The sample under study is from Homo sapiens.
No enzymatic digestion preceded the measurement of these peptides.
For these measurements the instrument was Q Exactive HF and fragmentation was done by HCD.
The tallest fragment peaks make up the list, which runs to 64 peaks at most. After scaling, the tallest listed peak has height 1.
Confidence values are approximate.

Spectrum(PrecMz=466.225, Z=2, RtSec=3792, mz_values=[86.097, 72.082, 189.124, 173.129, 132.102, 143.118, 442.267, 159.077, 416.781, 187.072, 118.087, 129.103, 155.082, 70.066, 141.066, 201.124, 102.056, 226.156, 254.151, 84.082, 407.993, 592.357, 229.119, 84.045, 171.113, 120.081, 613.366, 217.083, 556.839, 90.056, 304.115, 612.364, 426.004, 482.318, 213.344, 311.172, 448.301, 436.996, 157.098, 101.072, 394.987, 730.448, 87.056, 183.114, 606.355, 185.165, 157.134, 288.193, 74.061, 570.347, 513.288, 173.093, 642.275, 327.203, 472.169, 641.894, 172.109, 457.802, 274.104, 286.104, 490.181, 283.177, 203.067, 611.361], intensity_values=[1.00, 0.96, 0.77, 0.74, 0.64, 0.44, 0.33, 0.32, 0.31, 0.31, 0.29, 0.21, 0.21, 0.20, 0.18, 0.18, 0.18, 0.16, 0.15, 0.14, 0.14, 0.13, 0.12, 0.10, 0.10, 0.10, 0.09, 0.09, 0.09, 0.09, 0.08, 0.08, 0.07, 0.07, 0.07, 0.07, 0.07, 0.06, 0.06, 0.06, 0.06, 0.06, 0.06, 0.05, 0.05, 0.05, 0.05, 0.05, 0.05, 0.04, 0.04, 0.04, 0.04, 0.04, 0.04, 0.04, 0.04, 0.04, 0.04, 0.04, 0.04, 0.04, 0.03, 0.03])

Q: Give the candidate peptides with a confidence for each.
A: GESDTPGVGL
Assignment confidence: confident, 99%

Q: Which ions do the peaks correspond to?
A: {"imm. P": 70.066, "imm. V": 72.082, "imm. T": 74.061, "imm. E-H2O": 84.045, "imm. L/I": 86.097, "imm. E": 102.056, "GV-CO internal": 129.103, "y1": 132.102, "PG internal": 155.082, "GV internal": 157.098, "a2": 159.077, "y2-H2O": 171.113, "b2": 187.072, "y2": 189.124, "SD internal": 203.067, "ES internal": 217.083, "PGV internal": 254.151, "b3": 274.104, "SDT-H2O internal": 286.104, "y3": 288.193, "SDT internal": 304.115, "PGVG internal": 311.172, "y4-H2O": 327.203, "y5": 442.267, "b5-H2O": 472.169, "b5": 490.181}